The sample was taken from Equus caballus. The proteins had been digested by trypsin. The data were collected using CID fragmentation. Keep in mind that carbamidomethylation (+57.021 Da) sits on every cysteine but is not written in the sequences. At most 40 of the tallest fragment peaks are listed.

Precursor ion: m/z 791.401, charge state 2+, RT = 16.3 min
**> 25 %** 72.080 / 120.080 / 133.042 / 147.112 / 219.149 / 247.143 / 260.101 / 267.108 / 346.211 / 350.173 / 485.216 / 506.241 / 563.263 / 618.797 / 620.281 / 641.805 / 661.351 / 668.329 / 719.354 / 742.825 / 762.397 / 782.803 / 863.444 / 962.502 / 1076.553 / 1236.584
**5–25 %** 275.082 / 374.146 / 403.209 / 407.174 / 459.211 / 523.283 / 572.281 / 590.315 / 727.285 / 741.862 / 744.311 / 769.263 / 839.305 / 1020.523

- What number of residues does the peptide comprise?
  The peptide is 15 residues long.

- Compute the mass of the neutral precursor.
  1580.787 Da, obtained as 2 × (m/z − 1.00728).

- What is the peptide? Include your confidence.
  VFVCGGVTTATDVQK
Estimated probability: 0.99

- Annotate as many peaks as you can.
  72.08 imm(V), 120.08 imm(F), 133.04 imm(C(cam)), 147.11 y1, 219.15 a2, 247.14 b2, 275.08 internal CGG, 346.21 b3, 374.15 internal VCGG, 407.17 internal FVC, 506.24 b4, 563.26 b5, 590.32 y5, 618.80 y12++, 620.28 b6, 661.35 y6, 668.33 y13++, 719.35 b7, 741.86 y14++, 762.40 y7, 863.44 y8, 1076.55 y11, 1236.58 y12

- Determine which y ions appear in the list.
  y1, y5, y6, y7, y8, y11, y12, y13 and y14.